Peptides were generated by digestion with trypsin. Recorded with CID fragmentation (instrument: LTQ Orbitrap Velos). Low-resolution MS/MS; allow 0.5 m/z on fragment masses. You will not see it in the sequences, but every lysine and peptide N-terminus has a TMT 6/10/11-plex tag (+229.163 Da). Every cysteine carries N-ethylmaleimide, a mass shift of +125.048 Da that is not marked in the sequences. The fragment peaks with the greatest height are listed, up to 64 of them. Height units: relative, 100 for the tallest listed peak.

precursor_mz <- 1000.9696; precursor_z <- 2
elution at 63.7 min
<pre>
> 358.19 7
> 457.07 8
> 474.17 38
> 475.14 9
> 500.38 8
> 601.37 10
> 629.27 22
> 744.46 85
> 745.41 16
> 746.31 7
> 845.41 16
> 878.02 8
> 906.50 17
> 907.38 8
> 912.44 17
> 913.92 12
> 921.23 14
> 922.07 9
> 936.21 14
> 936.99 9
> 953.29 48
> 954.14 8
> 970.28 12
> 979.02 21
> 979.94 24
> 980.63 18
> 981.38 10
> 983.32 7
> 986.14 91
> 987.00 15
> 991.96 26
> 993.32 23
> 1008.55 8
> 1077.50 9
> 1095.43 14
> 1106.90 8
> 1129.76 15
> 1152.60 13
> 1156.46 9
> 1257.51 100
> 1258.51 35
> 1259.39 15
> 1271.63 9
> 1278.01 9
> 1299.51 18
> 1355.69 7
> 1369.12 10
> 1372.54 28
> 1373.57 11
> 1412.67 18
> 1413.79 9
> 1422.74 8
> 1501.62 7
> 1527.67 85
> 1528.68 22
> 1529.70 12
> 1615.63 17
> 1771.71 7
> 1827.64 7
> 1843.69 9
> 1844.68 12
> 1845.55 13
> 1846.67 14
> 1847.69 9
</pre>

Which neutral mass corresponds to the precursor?
A neutral mass of 1999.925 Da follows from (m/z − 1.00728) × 2.

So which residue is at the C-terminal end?
Residue: arginine (R).

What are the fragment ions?
474.17 = y3 | 906.50 = y7 | 993.32 = y8 | 1156.46 = y9 | 1257.51 = y10 | 1372.54 = y11 | 1501.62 = y12 | 1615.63 = y13 | 500.38 = b3 | 629.27 = b4 | 744.46 = b5 | 845.41 = b6 | 1008.55 = b7 | 1095.43 = b8 | 1152.60 = b9 | 1299.51 = b10 | 1412.67 = b11 | 1527.67 = b12 | 457.07 = y3-17 | 1355.69 = y11-17 | 1077.50 = b8-18 | 358.19 = a2 | 601.37 = a4 | 991.96 = precursor-18^2 | 475.14 = y3 M+1 | 745.41 = b5 M+1 | 907.38 = y7 M+1 | 1258.51 = y10 M+1 | 1373.57 = y11 M+1 | 1413.79 = b11 M+1 | 1528.68 = b12 M+1

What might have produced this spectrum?
GVNEDTYSGFLDCAR (0.99)

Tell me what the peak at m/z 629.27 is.
m/z 629.27 is labelled b4, which refers to the first 4 residues (GVNE), charge 1+.

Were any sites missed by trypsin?
None present.